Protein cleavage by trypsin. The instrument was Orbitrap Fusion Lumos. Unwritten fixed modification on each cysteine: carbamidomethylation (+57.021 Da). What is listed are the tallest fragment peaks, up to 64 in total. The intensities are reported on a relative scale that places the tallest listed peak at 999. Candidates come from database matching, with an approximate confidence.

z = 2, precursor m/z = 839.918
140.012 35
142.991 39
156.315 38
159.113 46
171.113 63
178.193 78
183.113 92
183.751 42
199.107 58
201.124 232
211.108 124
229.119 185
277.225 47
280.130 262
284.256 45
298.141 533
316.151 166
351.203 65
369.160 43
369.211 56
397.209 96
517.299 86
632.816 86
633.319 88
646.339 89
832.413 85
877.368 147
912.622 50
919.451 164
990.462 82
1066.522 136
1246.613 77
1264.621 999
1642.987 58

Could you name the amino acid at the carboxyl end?
That is lysine (K).

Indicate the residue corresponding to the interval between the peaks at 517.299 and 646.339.
The match is glutamate (E): gap 129.040, residue mass 129.043.

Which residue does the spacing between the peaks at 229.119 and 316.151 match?
A residue mass of 87.032, that of serine (S), matches the observed gap of 87.032.

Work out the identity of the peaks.
517.30 y4, 646.34 y5 +E, 832.41 y6 +W, 919.45 y7 +S, 1066.52 y8 +F, 1264.62 y10 +PT, 632.82 y10 2+, 229.12 b2 +EV, 316.15 b3 +S, 1246.61 y10-H2O, 211.11 b2-H2O, 298.14 b3-H2O, 397.21 b4-H2O, 201.12 a2, 171.11 internal PT-CO, 199.11 internal PT, 633.32 y10 2+ iso1

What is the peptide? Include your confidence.
EVSVPTFSWEEIQK (secure)

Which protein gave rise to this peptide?
Acyl-CoA 6-desaturase (FADS2, O95864), residues 15 to 28.

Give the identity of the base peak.
Peak m/z 1264.621 -> y10: the last 10 residues (PTFSWEEIQK), charge 1+.

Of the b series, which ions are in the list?
b2 and b3.